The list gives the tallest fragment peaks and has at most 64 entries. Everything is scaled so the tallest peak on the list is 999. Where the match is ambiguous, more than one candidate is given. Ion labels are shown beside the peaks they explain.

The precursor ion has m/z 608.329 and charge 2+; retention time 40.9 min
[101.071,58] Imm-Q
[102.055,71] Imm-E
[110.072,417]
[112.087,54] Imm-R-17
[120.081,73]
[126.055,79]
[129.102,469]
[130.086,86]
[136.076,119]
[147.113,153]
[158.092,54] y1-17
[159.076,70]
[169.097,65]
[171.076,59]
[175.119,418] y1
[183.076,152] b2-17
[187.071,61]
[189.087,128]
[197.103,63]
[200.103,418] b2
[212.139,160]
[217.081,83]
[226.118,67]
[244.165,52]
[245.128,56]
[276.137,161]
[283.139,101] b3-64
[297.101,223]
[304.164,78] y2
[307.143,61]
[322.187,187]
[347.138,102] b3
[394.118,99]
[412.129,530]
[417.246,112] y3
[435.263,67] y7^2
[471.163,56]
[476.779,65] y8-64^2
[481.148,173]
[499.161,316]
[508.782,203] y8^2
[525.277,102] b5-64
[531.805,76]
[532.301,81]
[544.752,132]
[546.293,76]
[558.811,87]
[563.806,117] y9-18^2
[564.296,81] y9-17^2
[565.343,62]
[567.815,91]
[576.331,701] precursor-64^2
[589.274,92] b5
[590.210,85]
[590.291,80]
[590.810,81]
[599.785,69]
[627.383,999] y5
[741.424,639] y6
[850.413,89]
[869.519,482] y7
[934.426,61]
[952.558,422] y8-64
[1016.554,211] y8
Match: AQM[Oxidation]KNPILER
Estimated confidence: 99%
Modifications: oxidation on M3 | Elemental formula: C51H90N16O16S | Calculated monoisotopic mass: 1214.6441 Da | Matched intensity: 53% | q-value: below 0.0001 | Source protein: Syntaxin-binding protein 1 (Stxbp1, O08599) | Position in protein: 162-171 | Protein's organism: Mus musculus | Measured neutral mass: 1214.643 Da

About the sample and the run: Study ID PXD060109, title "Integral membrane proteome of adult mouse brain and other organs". Sample source (organism): Mus musculus. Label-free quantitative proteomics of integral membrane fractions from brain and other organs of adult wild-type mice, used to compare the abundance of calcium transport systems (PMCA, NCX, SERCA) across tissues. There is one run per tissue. Sample conditions: genotype: wild type; material: forebrain; extract: integral membrane fraction (carbonate-extracted); time: adult. Protease: trypsin.